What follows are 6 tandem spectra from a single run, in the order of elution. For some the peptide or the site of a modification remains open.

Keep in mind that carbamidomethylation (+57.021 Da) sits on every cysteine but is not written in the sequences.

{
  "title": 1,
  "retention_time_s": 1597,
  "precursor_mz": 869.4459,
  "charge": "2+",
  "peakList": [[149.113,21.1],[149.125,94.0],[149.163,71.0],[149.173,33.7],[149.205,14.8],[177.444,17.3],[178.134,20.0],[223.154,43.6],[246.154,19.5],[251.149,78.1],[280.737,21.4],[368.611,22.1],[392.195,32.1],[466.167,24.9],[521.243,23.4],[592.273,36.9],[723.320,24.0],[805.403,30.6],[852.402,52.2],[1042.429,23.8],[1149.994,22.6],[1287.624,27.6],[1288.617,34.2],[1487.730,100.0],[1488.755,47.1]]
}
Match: HLSIAQEQGDKVGEAR (0.60); or something unlisted (0.40)
Matched peaks: y_14 (1487.730) | b_2 (251.149) | a_2 (223.154) | y_12 isotope (1288.617) | y_12 (1287.624) | y_2 (246.154)

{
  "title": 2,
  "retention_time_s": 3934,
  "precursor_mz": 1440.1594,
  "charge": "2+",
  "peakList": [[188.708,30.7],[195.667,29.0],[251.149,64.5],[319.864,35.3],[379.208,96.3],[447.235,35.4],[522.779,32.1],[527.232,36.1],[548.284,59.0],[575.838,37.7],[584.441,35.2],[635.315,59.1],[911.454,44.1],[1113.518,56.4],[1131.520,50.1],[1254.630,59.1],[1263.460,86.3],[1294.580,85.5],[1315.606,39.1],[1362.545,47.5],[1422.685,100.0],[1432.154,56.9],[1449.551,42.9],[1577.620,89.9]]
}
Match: IHQIGPGMVQQIQSVCMECQGHGER (0.90)
PTMs: only the fixed ones
Theoretical neutral mass: 2878.3095 Da
Matched peaks: b_3 (379.208) | y_13 (1577.620) | y_10 (1263.460) | b_2 (251.149) | y_12 (1449.551)

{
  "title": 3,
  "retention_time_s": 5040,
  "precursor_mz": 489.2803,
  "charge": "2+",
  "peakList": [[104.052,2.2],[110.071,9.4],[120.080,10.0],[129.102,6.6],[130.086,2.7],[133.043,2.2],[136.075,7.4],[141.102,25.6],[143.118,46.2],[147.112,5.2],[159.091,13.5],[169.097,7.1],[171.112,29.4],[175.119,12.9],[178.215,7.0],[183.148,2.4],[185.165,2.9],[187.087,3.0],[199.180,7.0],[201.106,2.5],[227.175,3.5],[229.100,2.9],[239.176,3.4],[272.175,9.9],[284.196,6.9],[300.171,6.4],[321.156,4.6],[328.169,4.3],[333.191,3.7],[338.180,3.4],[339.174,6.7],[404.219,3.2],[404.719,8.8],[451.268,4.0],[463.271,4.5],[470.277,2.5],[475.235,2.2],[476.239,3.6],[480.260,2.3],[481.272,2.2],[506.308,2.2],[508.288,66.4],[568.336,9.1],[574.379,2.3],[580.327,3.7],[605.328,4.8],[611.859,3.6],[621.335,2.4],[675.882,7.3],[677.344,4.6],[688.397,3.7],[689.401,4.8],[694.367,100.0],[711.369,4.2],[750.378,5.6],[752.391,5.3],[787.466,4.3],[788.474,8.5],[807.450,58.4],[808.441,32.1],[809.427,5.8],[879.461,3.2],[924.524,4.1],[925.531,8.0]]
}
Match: AVIWGLYR (0.99)
PTMs: none
Theoretical neutral mass: 976.5494 Da
Matched peaks: y_5 (694.367) | y_4 (508.288) | y_6 (807.450) | a_2 (143.118) | b_2 (171.112) | W immonium (159.091) | y_1 (175.119) | int(IW-CO) (272.175) | Y immonium (136.075) | b_3 (284.196) | y_5-NH3²⁺ (339.174) | int(IW) (300.171) | y_5-NH3 (677.344) | y_2-NH3 (321.156) | y_3 (451.268) | y_2 (338.180) | b_4 (470.277)

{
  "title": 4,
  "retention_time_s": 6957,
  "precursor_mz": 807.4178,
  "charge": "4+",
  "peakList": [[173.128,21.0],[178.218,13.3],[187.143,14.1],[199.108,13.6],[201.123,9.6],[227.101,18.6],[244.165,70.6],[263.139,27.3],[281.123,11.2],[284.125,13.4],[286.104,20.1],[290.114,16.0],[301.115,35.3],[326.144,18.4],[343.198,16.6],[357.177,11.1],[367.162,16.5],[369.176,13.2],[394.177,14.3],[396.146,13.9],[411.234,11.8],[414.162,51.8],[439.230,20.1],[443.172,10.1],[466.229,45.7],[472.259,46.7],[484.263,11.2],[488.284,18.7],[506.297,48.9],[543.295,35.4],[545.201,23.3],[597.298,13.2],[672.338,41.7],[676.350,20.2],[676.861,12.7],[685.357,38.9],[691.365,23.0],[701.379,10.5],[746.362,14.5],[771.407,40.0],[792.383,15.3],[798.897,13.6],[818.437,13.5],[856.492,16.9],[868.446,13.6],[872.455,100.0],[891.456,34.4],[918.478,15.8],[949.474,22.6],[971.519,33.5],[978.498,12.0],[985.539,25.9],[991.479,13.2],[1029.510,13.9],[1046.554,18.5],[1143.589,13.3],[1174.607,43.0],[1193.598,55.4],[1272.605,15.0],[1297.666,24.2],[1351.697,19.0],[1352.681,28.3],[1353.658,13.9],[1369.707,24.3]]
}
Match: KYTLPPGVDPTQVSSSLSPEGTLTVEAPMPK (0.90)
PTMs: none
Theoretical neutral mass: 3225.6479 Da
Matched peaks: y_8 (872.455) | y_2 (244.165) | b_4 (506.297) | y_4 (472.259) | int(PPGVD) (466.229) | y_6 (672.338) | y_7 (771.407) | y_13²⁺ (685.357) | y_5 (543.295) | b_9 (971.519) | y_13-NH3 (1352.681) | y_9 (985.539) | y_13 (1369.707) | int(SL-CO) (173.128) | y_13-H2O²⁺ (676.350) | y_13-H2O (1351.697) | b_4-H2O (488.284) | int(PE) (227.101) | b_8 (856.492) | int(PT) (199.108) | int(PEG) (284.125) | int(PGVD) (369.176) | y_9-H2O²⁺ (484.263) | int(SL) (201.123)

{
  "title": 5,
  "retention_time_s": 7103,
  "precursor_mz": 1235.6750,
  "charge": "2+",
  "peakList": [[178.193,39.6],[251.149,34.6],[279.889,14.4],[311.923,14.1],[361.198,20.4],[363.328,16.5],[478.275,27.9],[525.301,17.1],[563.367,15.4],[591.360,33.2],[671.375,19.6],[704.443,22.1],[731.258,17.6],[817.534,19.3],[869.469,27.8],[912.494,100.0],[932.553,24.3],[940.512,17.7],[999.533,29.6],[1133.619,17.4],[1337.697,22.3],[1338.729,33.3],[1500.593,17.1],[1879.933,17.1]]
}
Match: HLQVILLDSNPLQSPPAQVCLK (0.90)
PTMs: only the fixed ones
Theoretical neutral mass: 2469.3414 Da
Matched peaks: y_8 (912.494) | b_2 (251.149) | b_5 (591.360) | y_9 (999.533) | b_4 (478.275) | b_8 (932.553) | b_6 (704.443) | b_3-H2O (361.198) | b_7 (817.534) | b_10 (1133.619) | a_5 (563.367)

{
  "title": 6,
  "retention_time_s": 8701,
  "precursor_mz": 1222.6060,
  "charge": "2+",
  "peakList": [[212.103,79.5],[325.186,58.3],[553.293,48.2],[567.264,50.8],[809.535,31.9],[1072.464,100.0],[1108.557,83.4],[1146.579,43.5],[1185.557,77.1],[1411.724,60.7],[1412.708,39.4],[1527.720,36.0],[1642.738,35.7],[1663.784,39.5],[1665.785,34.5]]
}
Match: DIPNILDHDLIIWFGDMNFR (0.90)
PTMs: none
Theoretical neutral mass: 2443.1995 Da
Matched peaks: y_8 (1072.464) | y_18²⁺ (1108.557) | int(PN) (212.103) | y_9 (1185.557) | y_11 (1411.724) | int(IPN) (325.186) | y_4 (567.264) | b_5 (553.293) | b_10 (1146.579) | y_13 (1663.784)

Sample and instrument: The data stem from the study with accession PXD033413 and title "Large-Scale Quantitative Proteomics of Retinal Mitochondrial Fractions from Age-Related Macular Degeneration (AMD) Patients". Source organism: Homo sapiens. Conditions of this sample: material: retinal pigment epithelium, organelle-enriched fraction; clinical group: early AMD (Minnesota Grading System stage 2). The protease used was trypsin. Mass spectrometer used: Orbitrap Fusion Lumos.